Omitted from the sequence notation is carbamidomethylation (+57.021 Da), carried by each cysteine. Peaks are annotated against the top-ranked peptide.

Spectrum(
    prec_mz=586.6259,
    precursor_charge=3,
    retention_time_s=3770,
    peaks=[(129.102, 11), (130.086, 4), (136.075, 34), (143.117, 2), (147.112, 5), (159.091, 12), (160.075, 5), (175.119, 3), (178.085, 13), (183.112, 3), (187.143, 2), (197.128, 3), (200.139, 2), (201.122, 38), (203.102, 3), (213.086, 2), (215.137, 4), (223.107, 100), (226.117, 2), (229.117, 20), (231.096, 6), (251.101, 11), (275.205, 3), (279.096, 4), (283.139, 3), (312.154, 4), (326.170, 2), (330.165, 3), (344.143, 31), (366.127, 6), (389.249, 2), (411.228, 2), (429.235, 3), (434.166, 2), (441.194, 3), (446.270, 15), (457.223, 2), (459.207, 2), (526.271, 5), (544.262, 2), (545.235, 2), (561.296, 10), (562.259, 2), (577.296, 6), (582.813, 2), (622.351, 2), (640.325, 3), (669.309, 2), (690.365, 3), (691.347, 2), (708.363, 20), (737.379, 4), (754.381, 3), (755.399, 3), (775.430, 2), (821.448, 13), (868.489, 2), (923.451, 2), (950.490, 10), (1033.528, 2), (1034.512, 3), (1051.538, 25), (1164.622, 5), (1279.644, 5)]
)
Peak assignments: y1 at 147.11, y2 at 275.21, y3 at 389.25, y4 at 446.27, y5 at 561.30, y6 at 708.36, y7 at 821.45, y7(2+) at 411.23, y8 at 950.49, y9 at 1051.54, y9(2+) at 526.27, y10 at 1164.62, y10(2+) at 582.81, y11 at 1279.64, y11(2+) at 640.33, y13(2+) at 754.38, b2 at 251.10, b3 at 366.13, y1-H2O at 129.10, y1-NH3 at 130.09, y9-H2O at 1033.53, y9-NH3 at 1034.51, a2 at 223.11, int IT-CO at 187.14, int IT-H2O at 197.13, int DL-CO at 201.12, int TE-CO at 203.10, int TE-H2O at 213.09, int IT at 215.14, int DL at 229.12, int TE at 231.10, int YD at 279.10, int DIT-H2O at 312.15, int DIT at 330.17, int DLD at 344.14, int FDGN at 434.17, int DLDI at 457.22, int DITE at 459.21, imm. Y at 136.08
Sequence: SYDLDITEIFDGNKK
ID confidence: 99%
PTMs: none
Elemental formula: C78H120N18O28
Calculated monoisotopic mass: 1756.8519 Da

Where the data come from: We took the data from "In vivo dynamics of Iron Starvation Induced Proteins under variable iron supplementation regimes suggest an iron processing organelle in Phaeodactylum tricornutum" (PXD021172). The sample analysed here came from Phaeodactylum tricornutum. Enzymatic digestion was performed using trypsin. Tandem mass spectra were obtained on Q Exactive Plus.